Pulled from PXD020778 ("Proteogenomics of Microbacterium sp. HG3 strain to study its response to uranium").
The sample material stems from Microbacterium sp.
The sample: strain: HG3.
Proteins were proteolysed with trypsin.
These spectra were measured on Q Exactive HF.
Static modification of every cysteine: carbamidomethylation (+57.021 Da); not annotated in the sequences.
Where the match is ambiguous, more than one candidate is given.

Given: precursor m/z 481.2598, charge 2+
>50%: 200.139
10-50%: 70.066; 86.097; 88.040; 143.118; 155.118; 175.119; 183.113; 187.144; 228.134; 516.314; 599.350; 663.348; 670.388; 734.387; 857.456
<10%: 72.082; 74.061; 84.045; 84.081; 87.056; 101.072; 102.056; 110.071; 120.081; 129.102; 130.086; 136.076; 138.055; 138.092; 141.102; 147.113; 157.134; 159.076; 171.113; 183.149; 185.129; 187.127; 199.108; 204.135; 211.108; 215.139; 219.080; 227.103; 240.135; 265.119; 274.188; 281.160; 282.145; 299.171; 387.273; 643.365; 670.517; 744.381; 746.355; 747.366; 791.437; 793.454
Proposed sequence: NLAM(ox)ELVR (prob. 0.99)
Chemical formula: C40H72N12O13S; Precursor mass error: -1.3 ppm; Matched intensity: 64%; Bond coverage: 6 of 7
Ion assignments:
- Imm-V, 72.082
- Imm-E-H2O, 84.045
- Imm-L/I, 86.097
- a1, 87.056
- Imm-E, 102.056
- LA-CO internal, 157.134
- y1, 175.119
- LA internal, 185.129
- a2, 200.139
- b2-NH3, 211.108
- AM(ox) internal, 219.080
- b2, 228.134
- y2, 274.188
- b3-H2O, 281.160
- b3-NH3, 282.145
- b3, 299.171
- y3, 387.273
- y4, 516.314
- y5-CH4SO, 599.350
- y5, 663.348
- y6-CH4SO, 670.388
- y6, 734.387